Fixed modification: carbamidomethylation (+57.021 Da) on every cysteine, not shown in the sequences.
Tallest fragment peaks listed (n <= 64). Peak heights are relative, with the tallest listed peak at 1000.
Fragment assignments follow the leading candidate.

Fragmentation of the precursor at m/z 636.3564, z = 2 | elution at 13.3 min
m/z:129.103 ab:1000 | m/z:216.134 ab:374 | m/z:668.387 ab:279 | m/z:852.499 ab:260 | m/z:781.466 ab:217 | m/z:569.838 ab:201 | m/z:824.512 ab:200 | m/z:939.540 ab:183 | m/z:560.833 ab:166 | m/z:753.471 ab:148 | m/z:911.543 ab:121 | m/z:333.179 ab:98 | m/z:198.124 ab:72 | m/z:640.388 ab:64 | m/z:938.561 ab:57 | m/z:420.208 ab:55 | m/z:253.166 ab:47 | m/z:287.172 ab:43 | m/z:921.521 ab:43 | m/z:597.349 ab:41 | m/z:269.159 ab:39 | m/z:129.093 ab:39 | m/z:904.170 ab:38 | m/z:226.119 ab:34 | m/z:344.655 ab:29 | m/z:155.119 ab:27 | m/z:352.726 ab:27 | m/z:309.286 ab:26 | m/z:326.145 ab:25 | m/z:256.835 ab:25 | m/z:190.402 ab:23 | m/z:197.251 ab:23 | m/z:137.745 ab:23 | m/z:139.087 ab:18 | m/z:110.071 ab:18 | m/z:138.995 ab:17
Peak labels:
253.166,b2-NH3
287.172,internal ASK
333.179,y3
420.208,y4
560.833,b12-H2O 2+
569.838,b12 2+
597.349,b6
640.388,a7
668.387,b7
753.471,a8
781.466,b8
824.512,a9
852.499,b9
911.543,a10
921.521,b10-H2O
939.540,b10
Candidate: LRGQAAALASKAD, probability 99%
Formula: C53H94N18O18
Monoisotopic mass: 1270.6993 Da
Mass error: -0.9 ppm
Share of listed intensity explained: 53%
Species: Arabidopsis thaliana
Neutral mass: 1270.698 Da
Residues the ladder does not order: L1-A6, K11-A12

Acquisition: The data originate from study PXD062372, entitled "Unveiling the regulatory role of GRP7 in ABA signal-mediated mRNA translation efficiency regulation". The sample under study is from Arabidopsis thaliana. The study examines how abscisic acid signalling regulates mRNA translation efficiency in Arabidopsis through the RNA-binding proteins GRP7 and GRP8. In this proteomics part, FLAG-tagged ribosomal protein eL18 was immunoprecipitated from transgenic seedlings to identify ribosome-associated proteins, with wild-type Col-0 seedlings as the negative control. Conditions of this sample: material: seedlings, 3 days old; strain: Col-0; genotype: pACTIN2::FLAG-eL18y transgenic; extract: anti-FLAG immunoprecipitate; method: in-gel digest, nanoLC-MS/MS Q Exactive. Digestion protease: trypsin. Fragment ions were generated by HCD.